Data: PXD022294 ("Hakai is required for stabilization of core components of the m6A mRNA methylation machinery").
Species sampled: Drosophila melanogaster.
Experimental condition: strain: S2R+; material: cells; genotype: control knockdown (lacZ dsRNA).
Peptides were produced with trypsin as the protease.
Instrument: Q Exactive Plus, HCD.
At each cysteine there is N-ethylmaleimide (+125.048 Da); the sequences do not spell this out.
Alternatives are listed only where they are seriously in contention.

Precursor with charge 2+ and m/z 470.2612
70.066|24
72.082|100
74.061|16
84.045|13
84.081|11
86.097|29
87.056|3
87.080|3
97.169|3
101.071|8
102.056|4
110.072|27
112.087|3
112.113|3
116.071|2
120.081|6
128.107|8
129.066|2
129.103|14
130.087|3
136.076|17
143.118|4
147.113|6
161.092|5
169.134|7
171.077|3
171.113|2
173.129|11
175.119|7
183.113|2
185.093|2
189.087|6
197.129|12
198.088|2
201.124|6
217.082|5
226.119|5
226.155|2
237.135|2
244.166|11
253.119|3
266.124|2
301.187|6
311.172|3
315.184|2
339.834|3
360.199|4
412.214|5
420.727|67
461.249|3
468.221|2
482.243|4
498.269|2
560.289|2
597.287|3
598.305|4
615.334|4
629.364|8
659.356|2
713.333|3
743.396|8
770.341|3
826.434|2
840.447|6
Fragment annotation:
ion	m/z
y1	147.11
y2	244.17
y5	615.33
y6	743.40
y7	840.45
y7++	420.73
b2	197.13
y1-H2O	129.10
y1-NH3	130.09
y2-H2O	226.16
y5-NH3	598.31
y7-NH3++	412.21
a2	169.13
internal-PQ	226.12
internal-PQEEL	597.29
P immonium	70.07
V immonium	72.08
E-H2O immonium	84.05
K-NH3 immonium	84.08
L/I immonium	86.10
Q immonium	101.07
E immonium	102.06
Candidates, best first:
1. VPQEELPK (prob. 0.99)
Molecular formula: C42H70N10O14
Calculated monoisotopic mass: 938.5073 Da
Error: +0.6 ppm
Intensity explained: 63%
Measured neutral mass: 938.508 Da